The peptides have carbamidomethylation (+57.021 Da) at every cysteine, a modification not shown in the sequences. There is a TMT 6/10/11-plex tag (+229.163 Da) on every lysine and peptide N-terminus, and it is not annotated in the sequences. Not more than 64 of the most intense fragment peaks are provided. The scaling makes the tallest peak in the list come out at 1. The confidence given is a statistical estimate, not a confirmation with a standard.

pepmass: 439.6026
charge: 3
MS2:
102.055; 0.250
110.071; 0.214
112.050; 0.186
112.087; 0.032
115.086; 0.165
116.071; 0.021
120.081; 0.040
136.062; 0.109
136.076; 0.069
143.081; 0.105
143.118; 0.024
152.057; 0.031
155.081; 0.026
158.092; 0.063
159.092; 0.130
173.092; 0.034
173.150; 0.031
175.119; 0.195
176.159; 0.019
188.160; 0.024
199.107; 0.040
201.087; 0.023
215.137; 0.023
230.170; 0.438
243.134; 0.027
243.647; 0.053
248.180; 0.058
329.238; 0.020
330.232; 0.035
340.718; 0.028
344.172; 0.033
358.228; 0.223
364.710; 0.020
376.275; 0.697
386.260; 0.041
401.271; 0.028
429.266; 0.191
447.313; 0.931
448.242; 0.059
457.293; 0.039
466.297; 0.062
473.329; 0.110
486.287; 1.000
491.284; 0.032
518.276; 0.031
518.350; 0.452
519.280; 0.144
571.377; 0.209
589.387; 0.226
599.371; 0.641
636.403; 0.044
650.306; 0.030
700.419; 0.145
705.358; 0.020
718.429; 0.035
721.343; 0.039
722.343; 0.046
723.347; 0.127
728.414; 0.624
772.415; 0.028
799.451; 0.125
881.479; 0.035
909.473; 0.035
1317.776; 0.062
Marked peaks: 376.275 is y1, 447.313 is y2, 518.350 is y3, 589.387 is y4, 718.429 is y5, 358.228 is b1, 429.266 is b2, 486.287 is b3, 599.371 is b4, 728.414 is b5, 799.451 is b6, 571.377 is y4-H2O, 700.419 is y5-H2O, 330.232 is a1, 401.271 is a2, 115.086 is internal AA-CO, 143.081 is internal AA, 173.092 is internal EA-CO, 201.087 is internal EA, 215.137 is internal LE-CO, 243.134 is internal LE, 102.055 is imm E, 230.170 is cleaved tag
Peptide: QAGLEAAAK
How sure: confident, 99%
Also possible: none close
Modifications: only the fixed ones | Molecular formula: C52[13C]8H103N13[15N]2O17 | Monoisotopic mass: 1315.7865 Da | Bonds covered: 8 of 8 | Protein: E3 ubiquitin/ISG15 ligase TRIM25 (TRIM25, Q14258) | Protein positions: 417-425 | Protein's organism: Homo sapiens | Observed mass: 1315.786 Da | Residues the ladder does not order: none

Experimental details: The sample was sourced from Homo sapiens. Sample conditions: material: esophageal biopsy; multiplexed: Barrett's esophagus, paired adjacent normal and non-Barrett's control biopsies. Enzymatic digestion was performed using trypsin. Instrument used: Q Exactive HF-X. The peak lists were processed by MaxQuant, which moves fragments of known charge to their 1+ m/z.